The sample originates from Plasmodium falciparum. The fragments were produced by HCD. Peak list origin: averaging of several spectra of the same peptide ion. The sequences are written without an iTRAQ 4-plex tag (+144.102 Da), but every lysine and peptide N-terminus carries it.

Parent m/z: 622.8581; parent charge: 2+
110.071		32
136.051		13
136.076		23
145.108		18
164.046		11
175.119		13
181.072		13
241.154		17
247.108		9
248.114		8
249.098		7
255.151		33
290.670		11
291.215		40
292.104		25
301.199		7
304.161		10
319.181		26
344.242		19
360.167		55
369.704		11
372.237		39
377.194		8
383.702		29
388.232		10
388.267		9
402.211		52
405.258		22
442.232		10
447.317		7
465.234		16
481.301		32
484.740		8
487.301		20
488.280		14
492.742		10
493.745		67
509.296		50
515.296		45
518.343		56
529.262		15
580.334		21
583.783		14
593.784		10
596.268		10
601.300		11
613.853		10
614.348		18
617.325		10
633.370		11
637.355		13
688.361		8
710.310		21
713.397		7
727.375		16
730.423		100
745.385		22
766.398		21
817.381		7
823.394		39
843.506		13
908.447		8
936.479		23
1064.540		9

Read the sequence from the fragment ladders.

Precursor m/z 622.8581 at 2+ works out to 1243.702 Da neutral mass.

y series from the C-terminal end, starting value H2O + H+ (19.018):
y1 291.215: +272.197 = K(+144.10)
y2 405.258: +114.043 = N
y3 518.343: +113.085 = L/I
y4 633.370: +115.027 = D
y5 730.423: +97.053 = P
y6 843.506: +113.083 = L/I
How far from the last y ion to MH+? 401.20 = a gap that may be A + W, or E + Q, after taking off the terminal +144.10 (this step gives no order)

b ions: N-terminus first, starting mass one proton (1.007):
b2 402.211: +401.204 = a gap that may be A + W, or E + Q, after taking off the terminal +144.10 (this step gives no order)
b3 515.296: +113.085 = L/I
b5 727.375: +212.079 = a gap that may be D + P (this step gives no order)
The last b ion falls 499.32 short of MH+ minus water, which corresponds to a gap, left open

So far the sequence reads <401.204>LPDLNK, with masses in place of the unread parts. Leu and Ile weigh the same, so both are written L.

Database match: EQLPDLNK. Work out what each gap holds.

[iTRAQ4plex]-EQ accounts for the 401.204 gap (calc. 401.203).
Total: 1243.702 Da calculated, 1243.702 Da from the precursor.

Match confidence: 99%
Interpreted peaks: 145.108 [cleaved tag] | 291.215 [y1] | 388.232 [y2-NH3] | 402.211 [b2] | 405.258 [y2] | 487.301 [a3] | 515.296 [b3] | 518.343 [y3] | 613.853 [p-H2O^2+] | 614.348 [p-NH3^2+] | 633.370 [y4] | 713.397 [y5-NH3] | 727.375 [b5] | 730.423 [y5] | 843.506 [y6]